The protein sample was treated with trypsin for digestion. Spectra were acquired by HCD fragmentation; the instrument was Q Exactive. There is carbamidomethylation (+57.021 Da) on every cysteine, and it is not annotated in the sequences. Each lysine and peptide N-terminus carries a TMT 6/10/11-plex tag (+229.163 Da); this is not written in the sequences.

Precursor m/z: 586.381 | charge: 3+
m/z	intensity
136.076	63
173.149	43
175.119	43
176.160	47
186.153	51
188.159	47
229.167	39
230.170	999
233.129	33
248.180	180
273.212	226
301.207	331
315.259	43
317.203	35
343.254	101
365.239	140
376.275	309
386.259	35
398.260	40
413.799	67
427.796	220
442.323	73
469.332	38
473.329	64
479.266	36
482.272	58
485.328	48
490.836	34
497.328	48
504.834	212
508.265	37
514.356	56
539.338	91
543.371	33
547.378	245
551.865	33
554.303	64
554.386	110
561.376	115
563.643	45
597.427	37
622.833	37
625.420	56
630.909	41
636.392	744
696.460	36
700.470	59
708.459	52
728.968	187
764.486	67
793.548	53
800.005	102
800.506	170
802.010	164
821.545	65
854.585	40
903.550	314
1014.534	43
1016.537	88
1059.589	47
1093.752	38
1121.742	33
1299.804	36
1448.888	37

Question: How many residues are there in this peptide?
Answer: Number of residues: 10.

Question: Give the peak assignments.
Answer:
y(1) 376.275
y(2) 539.338
y(3) 636.392
y(6) 903.550
y(7)^2 630.909
y(9)^2 728.968
b(1) 301.207
b(2) 398.260
b(3) 497.328
b(4) 854.585
b(4)^2 427.796
b(6)^2 504.834
b(7) 1121.742
b(7)^2 561.376
a(1) 273.212
a(3) 469.332
a(7) 1093.752
int(PVK) 554.386
int(KPGI) 625.420
int(PVKPG) 708.459
int(PVKPGI) 821.545
Y immonium 136.076
whole tag 230.170

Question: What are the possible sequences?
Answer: APVKPGIPYK, probability 0.99

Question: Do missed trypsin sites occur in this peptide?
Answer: No.

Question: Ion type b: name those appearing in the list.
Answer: b1, b2, b3, b4, b6 and b7.